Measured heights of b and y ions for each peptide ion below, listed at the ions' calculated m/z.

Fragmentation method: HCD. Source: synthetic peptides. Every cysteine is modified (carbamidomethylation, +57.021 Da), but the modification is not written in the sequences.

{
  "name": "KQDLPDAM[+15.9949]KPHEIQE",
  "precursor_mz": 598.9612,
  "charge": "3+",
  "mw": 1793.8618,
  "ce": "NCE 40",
  "data": [[148.06,1.00,"y1"],[257.16,0.34,"b2"],[276.12,0.34,"y2"],[372.19,0.57,"b3"],[389.20,0.06,"y3"],[485.27,0.97,"b4"],[518.25,0.14,"y4"],[639.32,0.26,"b11^2+"],[655.30,0.11,"y5"],[655.81,0.06,"y11^2+"],[697.35,0.46,"b6"],[703.84,0.11,"b12^2+"],[752.36,0.26,"y6"],[768.39,0.17,"b7"],[880.45,0.06,"y7"],[915.42,0.06,"b8"]]
}

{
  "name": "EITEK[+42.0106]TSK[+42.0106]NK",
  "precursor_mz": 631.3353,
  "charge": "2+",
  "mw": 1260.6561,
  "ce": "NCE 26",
  "data": [[147.11,0.10,"y1"],[243.13,0.27,"b2"],[261.16,0.24,"y2"],[344.18,0.08,"b3"],[395.23,0.15,"y6^2+"],[431.26,0.14,"y3"],[459.75,0.09,"y7^2+"],[473.22,0.05,"b4"],[501.26,0.17,"b8^2+"],[510.27,0.79,"y8^2+"],[518.29,0.49,"y4"],[566.81,0.06,"y9^2+"],[619.34,1.00,"y5"],[643.33,0.07,"b5"],[744.38,0.03,"b6"],[789.45,0.70,"y6"],[918.49,0.39,"y7"],[1001.51,0.06,"b8"],[1019.54,1.00,"y8"]]
}

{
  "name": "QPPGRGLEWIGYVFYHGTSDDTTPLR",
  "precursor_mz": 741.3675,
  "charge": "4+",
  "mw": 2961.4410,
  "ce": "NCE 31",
  "data": [[175.12,0.23,"y1"],[226.12,0.06,"b2"],[385.26,0.26,"y3"],[486.30,0.06,"y4"],[587.35,0.39,"y5"],[591.28,0.10,"y15^3+"],[600.29,0.47,"y11^2+"],[647.98,0.03,"y17^3+"],[681.82,0.24,"y12^2+"],[702.38,0.24,"y6"],[727.38,0.08,"b13^2+"],[755.35,0.29,"y13^2+"],[804.89,0.18,"y14^2+"],[817.41,0.13,"y7"],[835.44,0.03,"b8"],[882.45,0.03,"b15^2+"],[886.42,0.18,"y15^2+"],[904.44,0.27,"y8"],[913.12,0.31,"y24^3+"],[914.93,1.00,"y16^2+"],[945.47,0.06,"y25^3+"],[971.47,0.16,"y17^2+"],[1005.48,0.69,"y9"],[1021.52,0.06,"b9"],[1062.51,0.79,"y10"],[1064.51,0.16,"y18^2+"],[1199.57,0.40,"y11"],[1362.63,0.11,"y12"],[1509.70,0.06,"y13"]]
}

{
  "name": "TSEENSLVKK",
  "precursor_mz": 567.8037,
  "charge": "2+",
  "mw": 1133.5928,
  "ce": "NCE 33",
  "data": [[147.11,0.80,"y1"],[189.09,0.70,"b2"],[275.21,0.84,"y2"],[318.13,0.09,"b3"],[374.28,0.28,"y3"],[409.24,0.08,"y7^2+"],[447.17,0.08,"b4"],[473.76,0.14,"y8^2+"],[487.36,0.13,"y4"],[517.28,0.61,"y9^2+"],[574.39,0.23,"y5"],[648.25,0.06,"b6"],[688.44,0.62,"y6"],[817.48,0.88,"y7"],[946.52,1.00,"y8"],[1033.55,0.39,"y9"]]
}

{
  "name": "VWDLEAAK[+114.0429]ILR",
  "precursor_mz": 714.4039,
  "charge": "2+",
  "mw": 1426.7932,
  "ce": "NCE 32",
  "data": [[175.12,0.12,"y1"],[286.15,0.25,"b2"],[288.20,0.13,"y2"],[401.18,0.47,"b3"],[643.31,0.03,"b5"],[643.42,0.14,"y4"],[664.87,0.04,"y10^2+"],[714.46,0.52,"y5"],[785.50,0.58,"y6"],[914.54,0.62,"y7"],[1027.63,0.38,"y8"],[1142.65,1.00,"y9"],[1328.73,0.05,"y10"]]
}

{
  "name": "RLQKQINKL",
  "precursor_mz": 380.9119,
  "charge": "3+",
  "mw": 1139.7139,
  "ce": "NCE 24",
  "data": [[132.10,0.29,"y1"],[199.63,0.02,"b3^2+"],[260.20,0.16,"y2"],[263.68,0.04,"b4^2+"],[270.19,0.37,"b2"],[308.19,0.13,"y5^2+"],[327.71,0.33,"b5^2+"],[372.24,0.11,"y6^2+"],[374.24,0.31,"y3"],[384.25,0.17,"b6^2+"],[398.25,0.69,"b3"],[441.27,0.09,"b7^2+"],[487.32,0.54,"y4"],[505.32,0.81,"b8^2+"],[526.35,1.00,"b4"],[615.38,0.27,"y5"],[654.40,0.09,"b5"],[743.48,0.06,"y6"],[767.49,0.07,"b6"],[881.53,0.09,"b7"]]
}